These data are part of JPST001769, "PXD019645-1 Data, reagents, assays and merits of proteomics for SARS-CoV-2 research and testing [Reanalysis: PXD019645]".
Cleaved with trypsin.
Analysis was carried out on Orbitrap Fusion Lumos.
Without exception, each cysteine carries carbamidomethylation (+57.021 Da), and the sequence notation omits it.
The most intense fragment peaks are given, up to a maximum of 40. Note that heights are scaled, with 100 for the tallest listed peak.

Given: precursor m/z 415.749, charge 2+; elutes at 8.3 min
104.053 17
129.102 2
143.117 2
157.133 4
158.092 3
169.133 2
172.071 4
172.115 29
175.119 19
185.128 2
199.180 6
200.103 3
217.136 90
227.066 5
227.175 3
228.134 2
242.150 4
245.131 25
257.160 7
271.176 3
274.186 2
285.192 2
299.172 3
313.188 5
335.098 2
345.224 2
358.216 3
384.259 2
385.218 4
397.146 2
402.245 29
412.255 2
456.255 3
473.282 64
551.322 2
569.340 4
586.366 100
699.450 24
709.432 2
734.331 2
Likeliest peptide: MLLAGAVR
How sure: 99%
Formula: C36H67N11O9S
Calculated mass: 829.4844 Da
Share of listed intensity explained: 88%
Cleavages seen: 7 of 7
Order not fixed by the main ion series: none
Ion assignments:
mz,ion
104.053,Imm-M
157.133,int(LA-28)
158.092,y1-17
175.119,y1
185.128,int(LA)
199.180,int(LL-28)
200.103,int(AGA)
217.136,a2
227.175,int(LL)
228.134,int(GAV)
242.150,int(LAG)
245.131,b2
257.160,y2-17
274.186,y2
299.172,int(AGAV)
313.188,int(LAGA)
345.224,y3
358.216,b3
385.218,y4-17
402.245,y4
456.255,y5-17
473.282,y5
569.340,y6-17
586.366,y6
699.450,y7